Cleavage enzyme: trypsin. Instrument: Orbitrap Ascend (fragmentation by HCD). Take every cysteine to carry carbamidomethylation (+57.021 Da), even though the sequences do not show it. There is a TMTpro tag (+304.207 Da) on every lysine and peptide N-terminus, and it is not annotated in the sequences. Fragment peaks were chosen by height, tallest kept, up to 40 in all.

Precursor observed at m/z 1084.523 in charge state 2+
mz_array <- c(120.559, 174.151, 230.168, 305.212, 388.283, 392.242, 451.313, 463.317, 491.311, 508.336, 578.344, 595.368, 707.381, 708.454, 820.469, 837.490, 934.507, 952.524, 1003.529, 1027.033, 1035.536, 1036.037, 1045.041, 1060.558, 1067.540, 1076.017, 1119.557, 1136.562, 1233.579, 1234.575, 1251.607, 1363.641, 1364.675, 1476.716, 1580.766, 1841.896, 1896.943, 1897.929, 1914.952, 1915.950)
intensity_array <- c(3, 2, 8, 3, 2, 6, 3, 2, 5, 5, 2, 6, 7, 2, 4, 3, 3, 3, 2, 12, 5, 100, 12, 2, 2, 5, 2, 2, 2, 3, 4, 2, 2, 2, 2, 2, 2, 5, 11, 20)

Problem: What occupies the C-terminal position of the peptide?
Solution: Lysine (K).

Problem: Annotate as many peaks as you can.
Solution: 305.212: cleaved tag, 392.242: b1, 451.313: y1, 463.317: a2, 491.311: b2, 508.336: y2, 578.344: b3, 595.368: y3, 707.381: b4, 708.454: y4, 820.469: b5, 837.490: y5, 934.507: b6, 952.524: y6, 1003.529: b7-H3PO4, 1035.536: prec-H3PO4^2, 1067.540: y7, 1076.017: prec-NH3^2, 1136.562: y8-H3PO4, 1233.579: b9-H3PO4, 1234.575: b9-H3PO4 iso1

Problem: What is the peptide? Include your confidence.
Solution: SVSEINS[Phospho]DDELSGK
Estimated confidence: 99%

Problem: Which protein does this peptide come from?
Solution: TATA element modulatory factor (TMF1, P82094, Homo sapiens), residues 338 to 351 (shared; other genes: 1).

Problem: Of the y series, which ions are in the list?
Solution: y1, y2, y3, y4, y5, y6 and y7.